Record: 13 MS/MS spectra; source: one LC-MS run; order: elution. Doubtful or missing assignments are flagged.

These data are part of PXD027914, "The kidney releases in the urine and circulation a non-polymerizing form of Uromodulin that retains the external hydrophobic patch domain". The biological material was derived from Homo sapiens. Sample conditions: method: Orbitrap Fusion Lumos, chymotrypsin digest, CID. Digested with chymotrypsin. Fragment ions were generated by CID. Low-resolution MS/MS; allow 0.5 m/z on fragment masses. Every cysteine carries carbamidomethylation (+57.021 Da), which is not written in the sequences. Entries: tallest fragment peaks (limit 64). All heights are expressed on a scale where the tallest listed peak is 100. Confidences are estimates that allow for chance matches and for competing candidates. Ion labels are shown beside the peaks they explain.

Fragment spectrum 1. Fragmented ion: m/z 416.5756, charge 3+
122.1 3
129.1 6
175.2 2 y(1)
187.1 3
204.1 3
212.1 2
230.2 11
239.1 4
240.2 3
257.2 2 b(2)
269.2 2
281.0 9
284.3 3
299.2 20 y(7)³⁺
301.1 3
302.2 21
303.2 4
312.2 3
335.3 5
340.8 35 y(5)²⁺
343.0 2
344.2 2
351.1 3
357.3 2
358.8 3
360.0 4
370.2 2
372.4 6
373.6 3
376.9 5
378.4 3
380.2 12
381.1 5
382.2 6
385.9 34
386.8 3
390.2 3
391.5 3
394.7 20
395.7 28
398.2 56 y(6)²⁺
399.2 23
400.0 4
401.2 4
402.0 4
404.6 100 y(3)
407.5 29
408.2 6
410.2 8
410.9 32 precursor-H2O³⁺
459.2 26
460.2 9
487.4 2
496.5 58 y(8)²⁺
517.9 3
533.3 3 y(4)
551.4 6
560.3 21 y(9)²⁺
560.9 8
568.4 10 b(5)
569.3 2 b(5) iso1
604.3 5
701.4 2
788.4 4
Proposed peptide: KKPVDFETKR, very strong

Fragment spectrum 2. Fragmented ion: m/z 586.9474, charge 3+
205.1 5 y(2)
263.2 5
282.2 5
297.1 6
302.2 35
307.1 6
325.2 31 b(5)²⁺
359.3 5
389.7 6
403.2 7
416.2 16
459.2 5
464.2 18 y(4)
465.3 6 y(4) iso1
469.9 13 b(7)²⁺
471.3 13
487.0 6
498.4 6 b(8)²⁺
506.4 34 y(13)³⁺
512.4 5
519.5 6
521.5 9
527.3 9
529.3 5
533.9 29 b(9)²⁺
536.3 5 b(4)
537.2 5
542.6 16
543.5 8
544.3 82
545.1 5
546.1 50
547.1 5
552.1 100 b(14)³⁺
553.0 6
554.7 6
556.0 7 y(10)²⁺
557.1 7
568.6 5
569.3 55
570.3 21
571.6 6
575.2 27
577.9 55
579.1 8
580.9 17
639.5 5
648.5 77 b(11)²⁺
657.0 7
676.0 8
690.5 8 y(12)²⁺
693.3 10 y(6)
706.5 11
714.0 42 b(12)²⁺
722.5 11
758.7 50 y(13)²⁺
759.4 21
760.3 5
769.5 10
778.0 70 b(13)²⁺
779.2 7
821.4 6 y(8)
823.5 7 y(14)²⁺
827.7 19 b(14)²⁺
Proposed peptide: LEHRLECGANDMKVS, very strong

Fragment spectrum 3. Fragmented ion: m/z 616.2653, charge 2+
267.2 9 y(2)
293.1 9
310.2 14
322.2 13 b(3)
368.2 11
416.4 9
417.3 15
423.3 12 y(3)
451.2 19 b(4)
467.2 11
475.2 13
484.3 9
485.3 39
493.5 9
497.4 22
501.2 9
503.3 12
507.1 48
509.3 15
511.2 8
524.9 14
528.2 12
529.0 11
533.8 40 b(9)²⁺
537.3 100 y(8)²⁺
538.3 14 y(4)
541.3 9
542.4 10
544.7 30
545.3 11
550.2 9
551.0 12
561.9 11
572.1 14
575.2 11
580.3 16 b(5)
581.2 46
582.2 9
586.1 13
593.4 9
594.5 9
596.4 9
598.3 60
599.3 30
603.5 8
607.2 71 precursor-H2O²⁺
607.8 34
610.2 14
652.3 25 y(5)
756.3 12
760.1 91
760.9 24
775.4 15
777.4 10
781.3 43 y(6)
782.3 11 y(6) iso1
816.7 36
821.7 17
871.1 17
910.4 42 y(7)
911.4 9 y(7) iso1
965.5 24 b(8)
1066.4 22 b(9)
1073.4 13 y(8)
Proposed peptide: SAYEENN[Deamidated]RTF, strong

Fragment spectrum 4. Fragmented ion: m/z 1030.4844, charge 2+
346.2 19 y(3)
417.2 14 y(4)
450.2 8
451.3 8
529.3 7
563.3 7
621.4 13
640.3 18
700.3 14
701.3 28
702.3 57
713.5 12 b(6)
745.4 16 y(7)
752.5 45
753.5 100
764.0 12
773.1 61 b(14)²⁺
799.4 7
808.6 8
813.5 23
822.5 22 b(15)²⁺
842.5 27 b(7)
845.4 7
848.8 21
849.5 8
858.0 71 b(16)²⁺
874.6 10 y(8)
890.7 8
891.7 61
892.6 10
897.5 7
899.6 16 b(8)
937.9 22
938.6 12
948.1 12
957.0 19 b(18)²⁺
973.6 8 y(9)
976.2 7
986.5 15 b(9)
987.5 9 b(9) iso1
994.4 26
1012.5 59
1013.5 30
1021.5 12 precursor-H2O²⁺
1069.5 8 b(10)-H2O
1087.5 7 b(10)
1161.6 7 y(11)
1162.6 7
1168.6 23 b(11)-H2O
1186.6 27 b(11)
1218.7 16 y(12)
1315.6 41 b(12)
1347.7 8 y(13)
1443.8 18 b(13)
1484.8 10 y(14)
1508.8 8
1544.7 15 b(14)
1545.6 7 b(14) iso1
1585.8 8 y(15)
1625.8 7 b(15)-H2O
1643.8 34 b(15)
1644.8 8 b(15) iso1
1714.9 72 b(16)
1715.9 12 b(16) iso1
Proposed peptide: SCQVTHEGSTVEKTVAPTE, very strong

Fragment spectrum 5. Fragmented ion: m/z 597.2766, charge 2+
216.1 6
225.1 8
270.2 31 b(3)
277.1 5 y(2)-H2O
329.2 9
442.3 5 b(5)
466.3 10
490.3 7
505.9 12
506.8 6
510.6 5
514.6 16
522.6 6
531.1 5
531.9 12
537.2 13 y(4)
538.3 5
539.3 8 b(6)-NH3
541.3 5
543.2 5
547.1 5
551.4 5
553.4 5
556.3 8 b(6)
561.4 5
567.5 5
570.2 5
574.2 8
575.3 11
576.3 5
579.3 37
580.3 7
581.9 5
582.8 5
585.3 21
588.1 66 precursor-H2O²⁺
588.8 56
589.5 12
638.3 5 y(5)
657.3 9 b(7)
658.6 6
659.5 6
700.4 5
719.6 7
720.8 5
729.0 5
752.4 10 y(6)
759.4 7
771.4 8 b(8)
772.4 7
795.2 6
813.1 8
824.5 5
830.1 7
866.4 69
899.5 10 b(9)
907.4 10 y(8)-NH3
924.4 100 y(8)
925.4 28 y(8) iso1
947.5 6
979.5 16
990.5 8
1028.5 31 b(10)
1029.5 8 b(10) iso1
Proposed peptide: GIVN[Deamidated]GNTNQEF, strong

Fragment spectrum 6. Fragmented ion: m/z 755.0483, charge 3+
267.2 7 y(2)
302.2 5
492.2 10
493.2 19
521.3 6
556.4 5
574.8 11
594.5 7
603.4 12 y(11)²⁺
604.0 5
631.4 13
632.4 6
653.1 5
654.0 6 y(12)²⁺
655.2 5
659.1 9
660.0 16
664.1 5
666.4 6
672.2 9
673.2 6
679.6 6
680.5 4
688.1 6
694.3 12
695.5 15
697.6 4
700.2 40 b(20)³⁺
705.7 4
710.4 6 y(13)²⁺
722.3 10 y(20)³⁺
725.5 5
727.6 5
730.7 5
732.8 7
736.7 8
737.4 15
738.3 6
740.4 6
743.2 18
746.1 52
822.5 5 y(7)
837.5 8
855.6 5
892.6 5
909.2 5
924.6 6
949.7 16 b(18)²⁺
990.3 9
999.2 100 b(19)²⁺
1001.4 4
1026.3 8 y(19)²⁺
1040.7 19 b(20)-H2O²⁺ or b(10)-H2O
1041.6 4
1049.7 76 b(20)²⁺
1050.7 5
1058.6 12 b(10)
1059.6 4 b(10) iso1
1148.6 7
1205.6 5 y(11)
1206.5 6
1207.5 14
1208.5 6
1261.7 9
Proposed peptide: VLSSEKTVLTPATNHM[Oxidation]GN[Deamidated]VTF, weak; else VLSSEKTVLTPATN[Deamidated]HM[Oxidation]GNVTF, weak
Same sequence; the site is what is uncertain.

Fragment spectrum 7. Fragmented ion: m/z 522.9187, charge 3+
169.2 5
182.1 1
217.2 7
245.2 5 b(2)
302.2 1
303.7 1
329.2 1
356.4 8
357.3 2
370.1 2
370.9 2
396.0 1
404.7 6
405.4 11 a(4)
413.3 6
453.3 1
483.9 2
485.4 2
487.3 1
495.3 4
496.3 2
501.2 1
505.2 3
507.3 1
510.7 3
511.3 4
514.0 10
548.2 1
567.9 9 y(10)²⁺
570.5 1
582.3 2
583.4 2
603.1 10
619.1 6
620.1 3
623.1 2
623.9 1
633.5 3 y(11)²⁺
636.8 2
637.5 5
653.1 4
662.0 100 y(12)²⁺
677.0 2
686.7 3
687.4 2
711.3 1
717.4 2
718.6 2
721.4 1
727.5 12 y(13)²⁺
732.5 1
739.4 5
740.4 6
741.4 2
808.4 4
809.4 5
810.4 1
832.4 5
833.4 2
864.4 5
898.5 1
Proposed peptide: LMGMGNEIDLHTVH, very strong

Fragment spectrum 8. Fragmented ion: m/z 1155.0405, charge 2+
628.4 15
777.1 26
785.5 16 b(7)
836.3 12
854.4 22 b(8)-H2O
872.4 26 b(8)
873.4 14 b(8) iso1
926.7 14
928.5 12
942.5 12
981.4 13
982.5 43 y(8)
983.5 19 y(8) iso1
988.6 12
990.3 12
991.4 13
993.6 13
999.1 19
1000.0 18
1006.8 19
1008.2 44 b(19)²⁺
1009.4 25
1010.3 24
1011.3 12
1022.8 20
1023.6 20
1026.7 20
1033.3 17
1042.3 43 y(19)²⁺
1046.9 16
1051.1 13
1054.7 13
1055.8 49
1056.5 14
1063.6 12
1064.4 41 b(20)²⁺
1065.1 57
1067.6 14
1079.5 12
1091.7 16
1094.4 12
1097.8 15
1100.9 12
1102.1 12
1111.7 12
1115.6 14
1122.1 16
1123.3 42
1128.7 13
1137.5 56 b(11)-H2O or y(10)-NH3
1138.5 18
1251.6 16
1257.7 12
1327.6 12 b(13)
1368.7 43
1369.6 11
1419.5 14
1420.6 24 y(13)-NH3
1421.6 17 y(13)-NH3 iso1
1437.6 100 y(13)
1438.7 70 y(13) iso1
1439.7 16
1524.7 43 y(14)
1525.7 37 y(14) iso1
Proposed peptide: LLATEEQSPGEGDGNCVTRIY, strong

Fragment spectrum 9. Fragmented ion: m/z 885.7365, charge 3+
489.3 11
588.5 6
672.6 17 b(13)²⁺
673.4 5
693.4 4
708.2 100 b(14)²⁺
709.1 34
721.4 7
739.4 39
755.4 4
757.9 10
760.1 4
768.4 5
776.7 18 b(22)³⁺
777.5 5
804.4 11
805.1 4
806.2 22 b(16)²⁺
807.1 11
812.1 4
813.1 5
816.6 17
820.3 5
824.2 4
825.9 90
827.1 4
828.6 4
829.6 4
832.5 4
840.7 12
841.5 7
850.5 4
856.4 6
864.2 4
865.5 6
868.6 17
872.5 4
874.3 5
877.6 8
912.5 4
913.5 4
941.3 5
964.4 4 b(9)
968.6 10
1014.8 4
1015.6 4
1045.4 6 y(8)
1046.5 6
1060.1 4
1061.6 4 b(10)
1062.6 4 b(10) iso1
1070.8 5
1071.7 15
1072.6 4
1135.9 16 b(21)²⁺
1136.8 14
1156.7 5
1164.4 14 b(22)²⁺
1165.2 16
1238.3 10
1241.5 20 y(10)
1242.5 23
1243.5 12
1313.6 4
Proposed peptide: SPCPARSHAPNPAAPVCPCLEGFY, strong

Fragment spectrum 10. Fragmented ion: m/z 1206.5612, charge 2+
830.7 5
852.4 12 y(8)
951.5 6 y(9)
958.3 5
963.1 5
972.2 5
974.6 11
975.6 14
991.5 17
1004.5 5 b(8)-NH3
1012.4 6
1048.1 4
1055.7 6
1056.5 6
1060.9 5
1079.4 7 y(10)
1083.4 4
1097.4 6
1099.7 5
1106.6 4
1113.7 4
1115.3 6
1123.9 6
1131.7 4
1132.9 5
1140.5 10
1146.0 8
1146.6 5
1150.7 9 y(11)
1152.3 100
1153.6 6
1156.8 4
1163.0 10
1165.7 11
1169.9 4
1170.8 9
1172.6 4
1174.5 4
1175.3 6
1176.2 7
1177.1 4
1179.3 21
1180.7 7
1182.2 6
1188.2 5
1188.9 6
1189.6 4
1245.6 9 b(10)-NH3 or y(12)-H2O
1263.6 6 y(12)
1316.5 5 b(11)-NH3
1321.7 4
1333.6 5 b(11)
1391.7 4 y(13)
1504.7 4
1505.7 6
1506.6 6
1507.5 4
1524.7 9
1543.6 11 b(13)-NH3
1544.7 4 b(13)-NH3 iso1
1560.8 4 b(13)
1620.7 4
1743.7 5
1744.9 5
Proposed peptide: QLQCM[Oxidation]SQEQLAQVAAN[Deamidated]ATKEF, moderate

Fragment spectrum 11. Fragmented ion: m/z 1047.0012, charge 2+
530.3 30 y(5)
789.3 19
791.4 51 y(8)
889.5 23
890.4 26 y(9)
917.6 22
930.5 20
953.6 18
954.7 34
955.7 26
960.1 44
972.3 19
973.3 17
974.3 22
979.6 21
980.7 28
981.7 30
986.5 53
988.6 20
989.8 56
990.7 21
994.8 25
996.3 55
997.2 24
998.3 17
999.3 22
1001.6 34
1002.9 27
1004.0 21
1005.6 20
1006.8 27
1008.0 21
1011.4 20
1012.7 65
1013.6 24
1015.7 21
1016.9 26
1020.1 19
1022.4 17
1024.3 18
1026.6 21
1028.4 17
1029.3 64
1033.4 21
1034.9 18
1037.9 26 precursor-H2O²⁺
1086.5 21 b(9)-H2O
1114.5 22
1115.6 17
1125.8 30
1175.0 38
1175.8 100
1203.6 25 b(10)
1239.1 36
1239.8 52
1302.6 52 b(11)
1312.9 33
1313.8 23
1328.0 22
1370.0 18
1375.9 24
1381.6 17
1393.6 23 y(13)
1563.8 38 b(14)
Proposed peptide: NTNQEIFQEVVGGFPSQAQ, very weak

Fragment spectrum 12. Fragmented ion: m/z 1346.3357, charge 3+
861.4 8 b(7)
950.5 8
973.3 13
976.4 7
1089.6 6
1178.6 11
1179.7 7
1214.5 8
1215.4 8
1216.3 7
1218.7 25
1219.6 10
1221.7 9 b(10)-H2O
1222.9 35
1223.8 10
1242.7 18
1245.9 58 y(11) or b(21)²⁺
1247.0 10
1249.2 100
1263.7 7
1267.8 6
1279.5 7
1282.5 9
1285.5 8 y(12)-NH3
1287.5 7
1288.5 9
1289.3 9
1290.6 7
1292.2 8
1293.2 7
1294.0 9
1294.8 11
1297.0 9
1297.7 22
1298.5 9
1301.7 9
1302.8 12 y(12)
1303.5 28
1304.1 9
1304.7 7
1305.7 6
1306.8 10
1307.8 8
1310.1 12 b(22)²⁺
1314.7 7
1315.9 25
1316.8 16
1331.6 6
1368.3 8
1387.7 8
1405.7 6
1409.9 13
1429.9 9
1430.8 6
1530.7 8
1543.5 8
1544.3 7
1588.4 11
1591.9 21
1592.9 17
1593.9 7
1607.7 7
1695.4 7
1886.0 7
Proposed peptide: QPWPKHSLKHRVKKSPPEESNQNGGEGSYREAETF with an M+2 precursor, weak; else QPWPKHSLKHRVKKSPPEESNQN[Deamidated]GGEGSYREAETF with an M+1 precursor, very weak
A deamidated peptide is hard to tell from a heavier isotope of the unmodified one.

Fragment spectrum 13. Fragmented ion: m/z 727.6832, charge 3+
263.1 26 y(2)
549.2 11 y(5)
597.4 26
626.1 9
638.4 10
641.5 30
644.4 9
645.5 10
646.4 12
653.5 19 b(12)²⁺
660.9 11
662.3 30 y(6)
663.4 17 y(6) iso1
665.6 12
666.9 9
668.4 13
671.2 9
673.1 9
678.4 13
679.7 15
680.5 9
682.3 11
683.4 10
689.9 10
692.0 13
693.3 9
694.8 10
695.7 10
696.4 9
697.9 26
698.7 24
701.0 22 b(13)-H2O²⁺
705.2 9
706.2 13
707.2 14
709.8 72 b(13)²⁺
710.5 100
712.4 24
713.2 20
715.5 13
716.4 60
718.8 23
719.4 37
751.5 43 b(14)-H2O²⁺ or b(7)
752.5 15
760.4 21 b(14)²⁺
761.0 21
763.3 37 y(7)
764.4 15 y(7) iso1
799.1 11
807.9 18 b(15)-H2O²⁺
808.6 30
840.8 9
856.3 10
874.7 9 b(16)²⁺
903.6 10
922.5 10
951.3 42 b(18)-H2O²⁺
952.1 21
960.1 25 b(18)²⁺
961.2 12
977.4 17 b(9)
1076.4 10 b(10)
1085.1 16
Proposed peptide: APQPDELPEVDNLTLDGNPF, strong